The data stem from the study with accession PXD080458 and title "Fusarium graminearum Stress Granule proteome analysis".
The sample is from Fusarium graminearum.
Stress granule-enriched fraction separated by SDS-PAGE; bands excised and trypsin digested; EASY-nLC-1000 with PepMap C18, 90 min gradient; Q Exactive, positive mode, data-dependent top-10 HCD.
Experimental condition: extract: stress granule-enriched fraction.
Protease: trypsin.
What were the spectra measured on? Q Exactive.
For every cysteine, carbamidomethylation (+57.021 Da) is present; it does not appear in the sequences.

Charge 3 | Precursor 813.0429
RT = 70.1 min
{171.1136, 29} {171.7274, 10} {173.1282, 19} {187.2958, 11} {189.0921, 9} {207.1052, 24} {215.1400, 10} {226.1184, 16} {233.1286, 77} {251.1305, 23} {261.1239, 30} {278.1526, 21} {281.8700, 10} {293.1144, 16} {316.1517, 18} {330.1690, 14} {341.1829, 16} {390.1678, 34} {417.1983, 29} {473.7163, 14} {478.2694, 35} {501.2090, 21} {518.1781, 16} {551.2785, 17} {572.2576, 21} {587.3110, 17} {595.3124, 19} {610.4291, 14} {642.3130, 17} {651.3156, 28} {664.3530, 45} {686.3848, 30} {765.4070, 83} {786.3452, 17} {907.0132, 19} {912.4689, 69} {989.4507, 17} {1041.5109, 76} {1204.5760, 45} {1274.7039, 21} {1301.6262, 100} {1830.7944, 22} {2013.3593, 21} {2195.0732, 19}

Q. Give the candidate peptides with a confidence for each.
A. AVTSLDMMSAEPYEFTWSLMK
Probability: 0.99

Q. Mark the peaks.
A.
| m/z | ion |
|---|---|
| 171.1136 | b_2 |
| 261.1239 | y_2-17 |
| 278.1526 | y_2 |
| 293.1144 | internal YE |
| 316.1517 | internal SLD |
| 341.1829 | b_4-18 |
| 390.1678 | internal EPY |
| 417.1983 | internal TSLD |
| 478.2694 | y_4 |
| 587.3110 | b_6 |
| 642.3130 | y_10-18^2 |
| 651.3156 | y_10^2 |
| 664.3530 | y_5 |
| 765.4070 | y_6 |
| 912.4689 | y_7 |
| 989.4507 | b_10-18 |
| 1041.5109 | y_8 |
| 1204.5760 | y_9 |
| 1301.6262 | y_10 |

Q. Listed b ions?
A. b2 and b6.

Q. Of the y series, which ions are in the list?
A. y2, y4, y5, y6, y7, y8, y9 and y10.